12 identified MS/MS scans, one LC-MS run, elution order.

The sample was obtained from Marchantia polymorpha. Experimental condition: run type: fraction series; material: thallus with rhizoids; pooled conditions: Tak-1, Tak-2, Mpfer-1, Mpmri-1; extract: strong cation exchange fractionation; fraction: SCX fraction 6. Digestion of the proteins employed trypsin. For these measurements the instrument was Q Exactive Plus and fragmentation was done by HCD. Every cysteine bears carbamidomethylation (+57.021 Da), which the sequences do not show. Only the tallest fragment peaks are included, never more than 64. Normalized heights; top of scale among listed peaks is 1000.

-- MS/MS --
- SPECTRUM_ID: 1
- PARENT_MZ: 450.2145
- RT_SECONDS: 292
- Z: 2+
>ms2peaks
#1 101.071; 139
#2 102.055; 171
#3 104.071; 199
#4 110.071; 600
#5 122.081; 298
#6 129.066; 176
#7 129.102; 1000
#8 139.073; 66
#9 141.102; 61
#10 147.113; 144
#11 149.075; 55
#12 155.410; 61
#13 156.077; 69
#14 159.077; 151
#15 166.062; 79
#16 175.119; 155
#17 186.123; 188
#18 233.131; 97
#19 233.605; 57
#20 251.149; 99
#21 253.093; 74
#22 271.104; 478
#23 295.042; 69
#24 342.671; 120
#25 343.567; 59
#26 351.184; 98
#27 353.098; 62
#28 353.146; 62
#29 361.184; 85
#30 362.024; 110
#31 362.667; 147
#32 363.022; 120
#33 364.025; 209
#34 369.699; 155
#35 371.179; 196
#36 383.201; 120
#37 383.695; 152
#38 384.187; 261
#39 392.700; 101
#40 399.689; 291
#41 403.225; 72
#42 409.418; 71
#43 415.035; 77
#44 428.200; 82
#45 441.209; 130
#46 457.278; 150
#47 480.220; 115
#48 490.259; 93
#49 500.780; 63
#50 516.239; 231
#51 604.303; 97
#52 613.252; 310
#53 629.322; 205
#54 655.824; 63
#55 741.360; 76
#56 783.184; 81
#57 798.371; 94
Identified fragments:
- 271.104: y2
- 384.187: y3
- 613.252: y5
- 741.360: y6
- 371.179: y6^2+
- 798.371: y7
- 399.689: y7^2+
- 159.077: b2
- 516.239: b5
- 629.322: b6
- 383.695: b7^2+
- 253.093: y2-H2O
- 362.667: y6-NH3^2+
- 383.201: b4-H2O
- 441.209: p-H2O^2+
- 480.220: NDIH internal
- 110.071: imm H
Assignment: TGKNDIHD
Posterior probability: 99%
Alternatives: none

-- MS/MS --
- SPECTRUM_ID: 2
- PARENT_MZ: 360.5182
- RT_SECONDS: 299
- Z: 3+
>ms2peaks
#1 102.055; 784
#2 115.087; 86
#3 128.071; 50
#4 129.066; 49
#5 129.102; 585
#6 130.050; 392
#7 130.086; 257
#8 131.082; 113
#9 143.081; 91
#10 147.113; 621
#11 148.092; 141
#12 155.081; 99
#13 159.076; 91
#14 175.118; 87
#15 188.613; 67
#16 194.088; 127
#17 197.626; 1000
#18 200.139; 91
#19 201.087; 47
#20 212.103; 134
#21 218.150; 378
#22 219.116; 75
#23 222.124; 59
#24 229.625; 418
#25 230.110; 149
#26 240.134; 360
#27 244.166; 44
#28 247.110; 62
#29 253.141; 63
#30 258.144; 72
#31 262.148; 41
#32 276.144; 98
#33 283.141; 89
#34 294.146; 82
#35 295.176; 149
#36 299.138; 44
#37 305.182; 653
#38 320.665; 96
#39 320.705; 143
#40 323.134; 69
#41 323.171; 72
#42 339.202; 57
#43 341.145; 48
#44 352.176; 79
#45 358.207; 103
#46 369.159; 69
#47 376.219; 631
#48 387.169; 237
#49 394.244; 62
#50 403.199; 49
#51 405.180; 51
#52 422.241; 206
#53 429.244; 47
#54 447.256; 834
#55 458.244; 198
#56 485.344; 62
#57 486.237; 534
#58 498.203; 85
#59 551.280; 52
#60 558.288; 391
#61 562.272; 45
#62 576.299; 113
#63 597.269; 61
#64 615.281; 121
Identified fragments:
- 147.113: y1
- 218.150: y2
- 305.182: y3
- 376.219: y4
- 188.613: y4^2+
- 447.256: y5
- 576.299: y6
- 258.144: b2
- 405.180: b3
- 129.102: y1-H2O
- 130.086: y1-NH3
- 200.139: y2-H2O
- 358.207: y4-H2O
- 429.244: y5-H2O
- 558.288: y6-H2O
- 240.134: b2-H2O
- 387.169: b3-H2O
- 194.088: b3-H2O^2+
- 486.237: b4-H2O
- 615.281: b5-H2O
- 102.055: a1
- 115.087: AA-CO internal
- 131.082: AS-CO internal
- 143.081: AA internal
- 159.076: AS internal
- 201.087: EA internal
- 219.116: M(ox)V-CO internal
- 247.110: M(ox)V internal
Assignment: EKM(ox)VEAASAK
Posterior probability: 99%
Alternatives: none
Protein match: ribose-5-phosphate isomerase (AXG93_855s1030, A0A176VWL8)

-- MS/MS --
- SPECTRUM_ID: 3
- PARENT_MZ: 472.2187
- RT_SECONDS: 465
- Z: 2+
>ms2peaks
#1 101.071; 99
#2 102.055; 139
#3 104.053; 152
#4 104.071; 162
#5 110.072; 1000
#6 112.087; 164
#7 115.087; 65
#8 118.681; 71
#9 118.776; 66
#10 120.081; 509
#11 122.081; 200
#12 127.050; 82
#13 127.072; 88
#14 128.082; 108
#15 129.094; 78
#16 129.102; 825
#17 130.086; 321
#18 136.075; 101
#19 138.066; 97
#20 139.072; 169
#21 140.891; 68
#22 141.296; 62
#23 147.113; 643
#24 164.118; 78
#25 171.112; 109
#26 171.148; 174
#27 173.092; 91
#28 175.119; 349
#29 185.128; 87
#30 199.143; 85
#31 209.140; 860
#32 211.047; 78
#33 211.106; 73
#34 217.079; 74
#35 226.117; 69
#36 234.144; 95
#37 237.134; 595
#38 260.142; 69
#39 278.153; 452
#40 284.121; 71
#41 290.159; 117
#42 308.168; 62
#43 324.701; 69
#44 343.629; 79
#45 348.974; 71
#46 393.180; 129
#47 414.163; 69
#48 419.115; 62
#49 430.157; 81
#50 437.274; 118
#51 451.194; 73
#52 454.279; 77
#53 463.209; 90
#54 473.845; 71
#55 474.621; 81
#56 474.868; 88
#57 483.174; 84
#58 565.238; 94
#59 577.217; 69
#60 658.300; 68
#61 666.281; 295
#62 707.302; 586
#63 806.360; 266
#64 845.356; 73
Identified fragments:
- 147.113: y1
- 278.153: y2
- 393.180: y3
- 707.302: y7
- 237.134: b2
- 308.168: b3
- 666.281: b7
- 129.102: y1-H2O
- 130.086: y1-NH3
- 260.142: y2-H2O
- 290.159: b3-H2O
- 209.140: a2
- 463.209: p-H2O^2+
- 171.112: VA internal
- 104.053: imm M
- 110.072: imm H
Assignment: HVAGADDMK
Posterior probability: 99%
Alternatives: none

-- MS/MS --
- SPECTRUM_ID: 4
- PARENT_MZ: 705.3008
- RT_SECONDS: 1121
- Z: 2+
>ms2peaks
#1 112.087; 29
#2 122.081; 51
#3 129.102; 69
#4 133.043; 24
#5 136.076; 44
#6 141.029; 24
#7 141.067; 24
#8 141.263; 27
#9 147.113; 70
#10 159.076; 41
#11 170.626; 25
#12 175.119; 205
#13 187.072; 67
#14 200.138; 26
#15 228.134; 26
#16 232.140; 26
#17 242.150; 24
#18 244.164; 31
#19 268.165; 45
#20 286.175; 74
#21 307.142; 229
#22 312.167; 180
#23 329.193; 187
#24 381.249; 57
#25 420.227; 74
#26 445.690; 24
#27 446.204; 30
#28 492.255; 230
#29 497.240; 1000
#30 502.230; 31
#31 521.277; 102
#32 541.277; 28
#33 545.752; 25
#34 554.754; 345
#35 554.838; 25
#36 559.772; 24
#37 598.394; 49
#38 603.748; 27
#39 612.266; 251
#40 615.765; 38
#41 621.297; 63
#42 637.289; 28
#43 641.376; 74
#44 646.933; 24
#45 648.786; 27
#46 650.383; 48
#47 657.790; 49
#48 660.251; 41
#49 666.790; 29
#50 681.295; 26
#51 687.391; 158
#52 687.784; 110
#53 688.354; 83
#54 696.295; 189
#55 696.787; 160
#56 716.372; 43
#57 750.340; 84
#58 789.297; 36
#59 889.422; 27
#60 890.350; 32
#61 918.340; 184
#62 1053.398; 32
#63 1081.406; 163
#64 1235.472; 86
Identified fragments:
- 175.119: y1
- 232.140: y2
- 329.193: y3
- 492.255: y4
- 621.297: y5
- 750.340: y6
- 497.240: y8^2+
- 554.754: y9^2+
- 612.266: y10^2+
- 187.072: b2
- 660.251: b6
- 789.297: b7
- 918.340: b8
- 1081.406: b9
- 1235.472: b11
- 312.167: y3-NH3
- 889.422: y7-NH3
- 545.752: y9-H2O^2+
- 603.748: y10-NH3^2+
- 159.076: a2
- 890.350: a8
- 696.295: p-H2O^2+
- 696.787: p-NH3^2+
- 112.087: imm R-NH3
- 136.076: imm Y
Assignment: GEDDSREEYPGR
Posterior probability: 99%
Alternatives: none
Protein match: GYF domain-containing protein (AXG93_1962s1710, A0A176WEG7)

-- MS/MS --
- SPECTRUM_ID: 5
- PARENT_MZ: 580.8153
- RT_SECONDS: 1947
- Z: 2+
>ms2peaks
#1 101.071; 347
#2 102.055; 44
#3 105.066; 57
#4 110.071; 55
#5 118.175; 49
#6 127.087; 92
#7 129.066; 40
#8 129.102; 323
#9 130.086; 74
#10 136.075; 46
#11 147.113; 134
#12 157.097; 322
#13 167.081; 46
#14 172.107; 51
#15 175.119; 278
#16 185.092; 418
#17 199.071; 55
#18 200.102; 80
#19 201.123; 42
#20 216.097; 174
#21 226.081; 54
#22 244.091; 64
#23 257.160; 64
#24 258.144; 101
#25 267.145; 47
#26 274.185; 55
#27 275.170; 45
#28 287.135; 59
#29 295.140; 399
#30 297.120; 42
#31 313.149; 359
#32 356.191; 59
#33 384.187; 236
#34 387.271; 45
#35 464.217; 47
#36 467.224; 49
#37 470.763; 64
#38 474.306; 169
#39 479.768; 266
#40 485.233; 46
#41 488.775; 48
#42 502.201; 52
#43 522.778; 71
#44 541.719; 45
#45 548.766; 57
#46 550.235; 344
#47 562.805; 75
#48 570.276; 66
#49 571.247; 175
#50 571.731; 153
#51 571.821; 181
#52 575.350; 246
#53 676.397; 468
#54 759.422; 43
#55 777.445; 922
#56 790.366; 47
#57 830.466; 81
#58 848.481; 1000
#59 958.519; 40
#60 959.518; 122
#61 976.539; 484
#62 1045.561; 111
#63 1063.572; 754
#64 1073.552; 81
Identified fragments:
- 175.119: y1
- 274.185: y2
- 387.271: y3
- 474.306: y4
- 575.350: y5
- 676.397: y6
- 777.445: y7
- 848.481: y8
- 976.539: y9
- 488.775: y9^2+
- 1063.572: y10
- 185.092: b2
- 313.149: b3
- 384.187: b4
- 485.233: b5
- 257.160: y2-NH3
- 830.466: y8-H2O
- 959.518: y9-NH3
- 479.768: y9-H2O^2+
- 1045.561: y10-H2O
- 167.081: b2-H2O
- 295.140: b3-H2O
- 467.224: b5-H2O
- 157.097: a2
- 356.191: a4
- 172.107: QA-CO internal
- 200.102: QA internal
- 201.123: SL internal
- 216.097: SQ internal
- 287.135: SQA internal
- 101.071: imm Q
Assignment: PSQATTTSLVR
Posterior probability: 99%
Alternatives: none
Protein match: Acyl-CoA dehydrogenase family member 11 (AXG93_1543s1150, A0A176VXF5)

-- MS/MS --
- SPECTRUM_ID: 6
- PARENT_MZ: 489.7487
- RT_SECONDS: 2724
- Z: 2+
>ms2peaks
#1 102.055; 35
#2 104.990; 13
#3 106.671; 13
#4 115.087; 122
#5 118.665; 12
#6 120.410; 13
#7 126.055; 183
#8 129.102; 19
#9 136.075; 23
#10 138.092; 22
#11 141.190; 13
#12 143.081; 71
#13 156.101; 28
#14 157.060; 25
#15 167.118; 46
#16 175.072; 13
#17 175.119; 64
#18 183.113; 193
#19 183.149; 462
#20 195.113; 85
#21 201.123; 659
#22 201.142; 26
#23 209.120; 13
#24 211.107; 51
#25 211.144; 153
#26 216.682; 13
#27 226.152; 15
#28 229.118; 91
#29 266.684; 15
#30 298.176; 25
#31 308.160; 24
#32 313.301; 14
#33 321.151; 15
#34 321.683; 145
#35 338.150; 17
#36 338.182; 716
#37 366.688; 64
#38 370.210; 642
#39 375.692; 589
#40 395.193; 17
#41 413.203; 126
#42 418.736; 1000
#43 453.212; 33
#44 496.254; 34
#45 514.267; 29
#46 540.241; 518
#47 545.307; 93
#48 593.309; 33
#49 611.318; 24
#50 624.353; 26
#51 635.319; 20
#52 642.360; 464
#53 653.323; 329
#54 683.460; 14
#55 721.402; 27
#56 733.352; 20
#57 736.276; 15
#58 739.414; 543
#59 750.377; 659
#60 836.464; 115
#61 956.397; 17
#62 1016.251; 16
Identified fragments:
- 175.119: y1
- 338.182: y2
- 453.212: y3
- 540.241: y4
- 653.323: y5
- 750.377: y6
- 375.692: y6^2+
- 229.118: b2
- 635.319: y5-H2O
- 733.352: y6-NH3
- 366.688: y6-H2O^2+
- 211.107: b2-H2O
- 308.160: b3-H2O
- 102.055: a1
- 201.123: a2
- 298.176: a3
- 183.149: PL-CO internal
- 211.144: PL internal
- 413.203: PLSD internal
- 136.075: imm Y
Assignment: EVPLSDYR
Posterior probability: 99%
Alternatives: none
Protein match: Elongation factor G, chloroplastic (AXG93_4577s1040, A0A176W5Y1)
Another precursor seems to contribute: AAPPPPFGPK (2+, m/z 489.77): b2 143.081, y5 545.307, y6 642.360, y7 739.414, y8 836.464

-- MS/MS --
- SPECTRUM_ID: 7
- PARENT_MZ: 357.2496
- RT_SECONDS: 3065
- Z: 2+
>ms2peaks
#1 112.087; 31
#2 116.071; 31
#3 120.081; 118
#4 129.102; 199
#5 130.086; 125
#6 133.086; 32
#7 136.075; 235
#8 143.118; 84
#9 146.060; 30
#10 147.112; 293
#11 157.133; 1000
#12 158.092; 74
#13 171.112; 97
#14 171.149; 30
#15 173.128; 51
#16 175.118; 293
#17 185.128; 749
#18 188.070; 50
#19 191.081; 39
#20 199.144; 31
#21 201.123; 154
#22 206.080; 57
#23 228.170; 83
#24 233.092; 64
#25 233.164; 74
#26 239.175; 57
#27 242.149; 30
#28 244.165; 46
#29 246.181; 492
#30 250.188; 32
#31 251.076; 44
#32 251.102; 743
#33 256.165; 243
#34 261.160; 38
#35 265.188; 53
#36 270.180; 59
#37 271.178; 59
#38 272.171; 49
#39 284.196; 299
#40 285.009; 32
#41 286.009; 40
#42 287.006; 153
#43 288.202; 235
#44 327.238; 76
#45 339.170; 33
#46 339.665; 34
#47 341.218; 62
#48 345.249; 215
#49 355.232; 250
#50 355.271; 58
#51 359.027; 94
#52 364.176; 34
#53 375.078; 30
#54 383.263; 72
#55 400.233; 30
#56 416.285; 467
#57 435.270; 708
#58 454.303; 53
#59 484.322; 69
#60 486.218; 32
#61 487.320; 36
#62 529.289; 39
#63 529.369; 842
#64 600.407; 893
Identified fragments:
- 147.112: y1
- 246.181: y2
- 345.249: y3
- 416.285: y4
- 529.369: y5
- 265.188: y5^2+
- 600.407: y6
- 185.128: b2
- 129.102: y1-H2O
- 130.086: y1-NH3
- 228.170: y2-H2O
- 327.238: y3-H2O
- 157.133: a2
- 143.118: AV-CO internal
- 171.112: AV internal
- 171.149: VV-CO internal
- 199.144: VV internal
- 256.165: AIA internal
- 270.180: AVV internal
- 284.196: IAV internal
- 355.232: AIAV internal
- 383.263: IAVV internal
Assignment: LAIAVVK
Posterior probability: 99%
Alternatives: none
Protein match: DUF7906 domain-containing protein (AXG93_745s1040, A0A176VSH4)

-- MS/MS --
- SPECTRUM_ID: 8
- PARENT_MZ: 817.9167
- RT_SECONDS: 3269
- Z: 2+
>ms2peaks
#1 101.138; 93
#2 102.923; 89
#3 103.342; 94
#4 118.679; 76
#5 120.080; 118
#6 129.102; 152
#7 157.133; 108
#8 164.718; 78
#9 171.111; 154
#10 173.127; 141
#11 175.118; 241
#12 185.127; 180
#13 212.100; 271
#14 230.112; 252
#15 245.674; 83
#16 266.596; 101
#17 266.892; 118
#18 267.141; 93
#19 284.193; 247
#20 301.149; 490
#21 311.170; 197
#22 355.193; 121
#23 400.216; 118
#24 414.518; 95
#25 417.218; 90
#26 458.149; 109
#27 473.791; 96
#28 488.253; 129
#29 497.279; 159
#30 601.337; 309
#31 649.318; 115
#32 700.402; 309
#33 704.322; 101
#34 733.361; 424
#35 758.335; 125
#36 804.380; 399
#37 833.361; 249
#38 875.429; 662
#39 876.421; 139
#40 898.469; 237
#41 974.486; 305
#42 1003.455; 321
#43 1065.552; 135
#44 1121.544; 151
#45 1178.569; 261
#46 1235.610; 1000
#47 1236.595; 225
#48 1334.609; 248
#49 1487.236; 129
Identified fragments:
- 175.118: y1
- 733.361: y9
- 875.429: y11
- 974.486: y12
- 1178.569: y14
- 1235.610: y15
- 230.112: b3
- 301.149: b4
- 400.216: b5
- 212.100: b3-H2O
- 171.111: AV internal
- 120.080: imm F
Assignment: ASAAVGGFVAAGSSGGAAAR
Posterior probability: 90%
Alternatives: none

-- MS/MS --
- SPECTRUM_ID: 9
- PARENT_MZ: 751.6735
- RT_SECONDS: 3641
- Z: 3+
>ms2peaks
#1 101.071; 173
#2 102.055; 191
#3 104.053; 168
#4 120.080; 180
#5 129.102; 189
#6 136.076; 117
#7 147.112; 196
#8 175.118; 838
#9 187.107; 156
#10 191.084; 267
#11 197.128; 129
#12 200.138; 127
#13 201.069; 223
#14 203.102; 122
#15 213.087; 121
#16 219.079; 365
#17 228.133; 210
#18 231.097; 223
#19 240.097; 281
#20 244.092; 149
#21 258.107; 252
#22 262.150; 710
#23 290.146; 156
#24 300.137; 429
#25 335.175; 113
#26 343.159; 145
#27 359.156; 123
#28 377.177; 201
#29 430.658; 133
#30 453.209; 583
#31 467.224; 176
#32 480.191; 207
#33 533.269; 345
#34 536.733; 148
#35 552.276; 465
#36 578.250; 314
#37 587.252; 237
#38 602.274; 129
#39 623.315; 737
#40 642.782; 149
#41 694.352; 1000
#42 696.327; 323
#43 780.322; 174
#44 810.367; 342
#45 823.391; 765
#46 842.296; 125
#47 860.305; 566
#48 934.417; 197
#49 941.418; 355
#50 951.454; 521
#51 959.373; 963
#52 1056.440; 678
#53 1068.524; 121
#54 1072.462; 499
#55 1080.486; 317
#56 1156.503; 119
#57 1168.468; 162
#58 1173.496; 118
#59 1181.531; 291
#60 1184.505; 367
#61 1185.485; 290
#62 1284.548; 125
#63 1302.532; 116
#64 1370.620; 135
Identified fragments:
- 175.118: y1
- 290.146: y2
- 453.209: y3
- 552.276: y4
- 623.315: y5
- 694.352: y6
- 823.391: y7
- 951.454: y8
- 1080.486: y9
- 1181.531: y10
- 860.305: b7
- 430.658: b7^2+
- 959.373: b8
- 480.191: b8^2+
- 1072.462: b9
- 536.733: b9^2+
- 1173.496: b10
- 587.252: b10^2+
- 1302.532: b11
- 780.322: b13^2+
- 934.417: y8-NH3
- 467.224: y8-H2O^2+
- 213.087: b2-CH4SO
- 842.296: b7-H2O
- 578.250: b10-H2O^2+
- 1284.548: b11-H2O
- 642.782: b11-H2O^2+
- 203.102: TE-CO internal
- 231.097: TE internal
- 240.097: EQ-H2O internal
- 258.107: EQ internal
- 359.156: TEQ internal
- 101.071: imm Q
- 102.055: imm E
- 104.053: imm M
- 136.076: imm Y
Assignment: M(ox)EEHTSEVLTEQEAAVYDR
Posterior probability: 99%
Alternatives: none
Protein match: THIF-type NAD/FAD binding fold domain-containing protein (AXG93_1617s1380, A0A176W7Q2)

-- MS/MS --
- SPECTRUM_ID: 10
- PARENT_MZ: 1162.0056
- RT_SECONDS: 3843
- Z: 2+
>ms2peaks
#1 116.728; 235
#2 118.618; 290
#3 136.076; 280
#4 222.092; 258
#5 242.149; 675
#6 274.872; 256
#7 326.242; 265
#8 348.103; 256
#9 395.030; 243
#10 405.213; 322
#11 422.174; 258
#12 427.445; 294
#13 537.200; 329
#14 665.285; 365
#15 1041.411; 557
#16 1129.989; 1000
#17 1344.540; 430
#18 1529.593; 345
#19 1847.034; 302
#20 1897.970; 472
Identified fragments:
- 422.174: y3
- 537.200: y4
- 665.285: y5
- 1344.540: y10
- 242.149: b3
- 405.213: b4
- 136.076: imm Y
Assignment: AAVYLEM(ox)GQYENCIKDCDK
Posterior probability: 90%
Alternatives: none
Protein match: STI1 domain-containing protein (AXG93_2953s1090, A0A176WLB3)

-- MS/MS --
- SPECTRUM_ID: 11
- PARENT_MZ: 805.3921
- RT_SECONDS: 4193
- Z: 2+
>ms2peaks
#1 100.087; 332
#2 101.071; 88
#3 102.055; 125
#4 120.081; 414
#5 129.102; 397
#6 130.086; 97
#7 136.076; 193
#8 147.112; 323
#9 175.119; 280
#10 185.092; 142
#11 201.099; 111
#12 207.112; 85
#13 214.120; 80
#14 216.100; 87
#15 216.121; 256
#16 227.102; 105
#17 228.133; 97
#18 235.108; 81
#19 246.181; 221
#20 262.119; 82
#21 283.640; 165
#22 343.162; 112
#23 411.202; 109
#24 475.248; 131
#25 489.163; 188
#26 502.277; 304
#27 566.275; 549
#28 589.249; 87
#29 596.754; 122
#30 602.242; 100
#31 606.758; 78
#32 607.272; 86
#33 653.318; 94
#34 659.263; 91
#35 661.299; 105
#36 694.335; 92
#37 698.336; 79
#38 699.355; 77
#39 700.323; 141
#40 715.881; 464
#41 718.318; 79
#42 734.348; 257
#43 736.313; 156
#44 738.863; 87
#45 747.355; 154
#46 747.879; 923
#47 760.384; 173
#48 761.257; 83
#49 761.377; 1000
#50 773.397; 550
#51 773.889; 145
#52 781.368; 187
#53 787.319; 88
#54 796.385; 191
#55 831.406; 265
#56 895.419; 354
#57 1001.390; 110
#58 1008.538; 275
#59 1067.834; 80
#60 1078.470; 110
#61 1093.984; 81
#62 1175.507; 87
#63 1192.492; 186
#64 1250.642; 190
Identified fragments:
- 147.112: y1
- 246.181: y2
- 653.318: y5
- 1008.538: y8
- 1250.642: y10
- 699.355: y11^2+
- 747.879: y12^2+
- 489.163: b4
- 602.242: b5
- 129.102: y1-H2O
- 130.086: y1-NH3
- 715.881: y12-CH4SO^2+
- 738.863: y12-H2O^2+
- 185.092: a2
- 773.397: p-CH4SO^2+
- 796.385: p-H2O^2+
- 102.055: imm E
- 136.076: imm Y
Assignment: DPM(ox)ELLNKYDEVK
Posterior probability: 99%
Alternatives: none

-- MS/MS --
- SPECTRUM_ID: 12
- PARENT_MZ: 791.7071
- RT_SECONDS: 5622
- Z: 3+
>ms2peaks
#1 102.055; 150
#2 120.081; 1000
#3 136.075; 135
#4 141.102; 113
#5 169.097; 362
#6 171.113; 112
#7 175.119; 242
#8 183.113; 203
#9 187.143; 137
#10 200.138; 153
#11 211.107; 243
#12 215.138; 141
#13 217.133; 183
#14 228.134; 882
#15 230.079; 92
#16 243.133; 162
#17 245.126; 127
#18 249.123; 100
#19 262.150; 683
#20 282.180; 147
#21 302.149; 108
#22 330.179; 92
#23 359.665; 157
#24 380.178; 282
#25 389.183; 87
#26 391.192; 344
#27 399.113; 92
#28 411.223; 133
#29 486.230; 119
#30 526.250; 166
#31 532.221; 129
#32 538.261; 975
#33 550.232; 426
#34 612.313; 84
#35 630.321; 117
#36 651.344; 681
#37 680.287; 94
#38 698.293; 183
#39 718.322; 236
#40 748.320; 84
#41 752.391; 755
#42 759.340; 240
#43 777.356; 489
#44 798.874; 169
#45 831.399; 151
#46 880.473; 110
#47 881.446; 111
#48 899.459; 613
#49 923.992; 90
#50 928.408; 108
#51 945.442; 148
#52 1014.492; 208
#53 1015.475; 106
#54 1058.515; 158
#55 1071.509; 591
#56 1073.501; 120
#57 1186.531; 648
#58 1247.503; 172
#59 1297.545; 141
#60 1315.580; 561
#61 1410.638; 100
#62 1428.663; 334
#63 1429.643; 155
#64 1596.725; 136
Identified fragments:
- 175.119: y1
- 262.150: y2
- 391.192: y3
- 538.261: y4
- 651.344: y5
- 752.391: y6
- 899.459: y7
- 1014.492: y8
- 1071.509: y9
- 1186.531: y10
- 1315.580: y11
- 1428.663: y12
- 798.874: y14^2+
- 1073.501: y19^2+
- 228.134: b2
- 630.321: b6
- 777.356: b7
- 945.442: b9
- 245.126: y2-NH3
- 881.446: y7-H2O
- 1410.638: y12-H2O
- 211.107: b2-NH3
- 612.313: b6-H2O
- 759.340: b7-H2O
- 928.408: b9-NH3
- 200.138: a2
- 141.102: PA-CO internal
- 169.097: PA internal
- 187.143: TL-CO internal
- 215.138: TL internal
- 243.133: LE internal
- 249.123: FT internal
- 282.180: PAL internal
- 302.149: PFG internal
- 411.223: PALE internal
- 526.250: PALED internal
- 550.232: PFGTM(ox) internal
- 102.055: imm E
- 120.081: imm F
Assignment: LNPFGTM(ox)PALEDGDFTLFESR
Posterior probability: 99%
Alternatives: none
Protein match: glutathione transferase (AXG93_2752s2040, A0A176VTQ0)